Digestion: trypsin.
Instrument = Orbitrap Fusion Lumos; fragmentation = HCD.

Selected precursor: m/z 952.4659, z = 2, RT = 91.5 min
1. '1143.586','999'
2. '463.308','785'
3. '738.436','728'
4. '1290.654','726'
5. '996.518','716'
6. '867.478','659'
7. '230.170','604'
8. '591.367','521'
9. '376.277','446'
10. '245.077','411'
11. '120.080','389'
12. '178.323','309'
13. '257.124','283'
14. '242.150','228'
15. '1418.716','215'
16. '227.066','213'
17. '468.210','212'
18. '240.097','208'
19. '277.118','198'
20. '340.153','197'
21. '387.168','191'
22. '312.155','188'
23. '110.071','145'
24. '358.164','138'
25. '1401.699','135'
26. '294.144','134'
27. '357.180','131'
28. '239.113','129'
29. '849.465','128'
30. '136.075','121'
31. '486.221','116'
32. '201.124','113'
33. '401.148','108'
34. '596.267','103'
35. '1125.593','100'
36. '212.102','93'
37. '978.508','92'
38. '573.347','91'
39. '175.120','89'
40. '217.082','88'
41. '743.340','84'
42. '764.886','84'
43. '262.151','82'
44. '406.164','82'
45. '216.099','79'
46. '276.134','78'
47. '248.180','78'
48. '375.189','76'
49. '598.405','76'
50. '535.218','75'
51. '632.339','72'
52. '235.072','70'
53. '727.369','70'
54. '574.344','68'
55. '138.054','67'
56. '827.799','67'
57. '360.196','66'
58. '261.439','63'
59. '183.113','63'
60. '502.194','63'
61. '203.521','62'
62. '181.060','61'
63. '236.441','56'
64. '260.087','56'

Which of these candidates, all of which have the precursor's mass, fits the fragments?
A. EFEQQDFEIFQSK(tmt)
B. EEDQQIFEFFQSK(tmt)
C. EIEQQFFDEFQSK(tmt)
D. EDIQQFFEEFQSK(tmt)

EDIQQFFEEFQSK(tmt), option D.

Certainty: confident, 99%
What each peak is:
imm. F 120.080
internal QS 216.099
a2 217.082
b2-18 227.066
whole tag 230.170
internal IQ 242.150
b2 245.077
internal QQ 257.124
internal QF 276.134
internal FE 277.118
b3-18 340.153
internal DIQ 357.180
b3 358.164
y1 376.277
internal FEE 406.164
y2 463.308
b4-18 468.210
b4 486.221
y3-17 574.344
y3 591.367
b5-18 596.267
y4 738.436
b6-18 743.340
y10-18(2+) 764.886
y5-18 849.465
y5 867.478
y6-18 978.508
y6 996.518
y7 1143.586
y8 1290.654
y9-17 1401.699
y9 1418.716